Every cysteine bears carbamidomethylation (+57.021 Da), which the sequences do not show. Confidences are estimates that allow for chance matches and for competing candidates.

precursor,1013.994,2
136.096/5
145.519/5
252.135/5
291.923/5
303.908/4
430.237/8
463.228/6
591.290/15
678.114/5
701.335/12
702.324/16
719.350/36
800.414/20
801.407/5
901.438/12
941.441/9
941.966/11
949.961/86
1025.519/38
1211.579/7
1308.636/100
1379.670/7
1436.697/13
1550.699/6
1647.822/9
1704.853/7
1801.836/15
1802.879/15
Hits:
1. AGPPGPNGAPGEPQPCLTGPR [0.99]
Mods: only the fixed ones; Monoisotopic mass: 2025.9691 Da; Matched intensity: 84%; Bond coverage: 9 of 20; Protein: Ficolin-2 (FCN2, Q15485); Residues: 83-103; Neutral mass: 2025.973 Da; Residues whose order the peaks leave open: A1-G2, P4-N7, G11-E12, P13-Q14, P15-L17, T18-R21
What each peak is: 252.135 is internal GPP; 430.237 is y4; 463.228 is internal PPGPN; 591.290 is b7; 701.335 is b9-H2O; 702.324 is b9-NH3; 719.350 is b9; 800.414 is y7; 901.438 is y18++; 941.441 is y19-NH3++; 949.961 is y19++; 1025.519 is y9; 1211.579 is y11; 1308.636 is y12; 1379.670 is y13; 1436.697 is y14; 1801.836 is y18

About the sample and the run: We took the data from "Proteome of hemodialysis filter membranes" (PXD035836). In terms of species, the sample is from Homo sapiens. The enzyme used for digestion was trypsin. Fragmentation = HCD.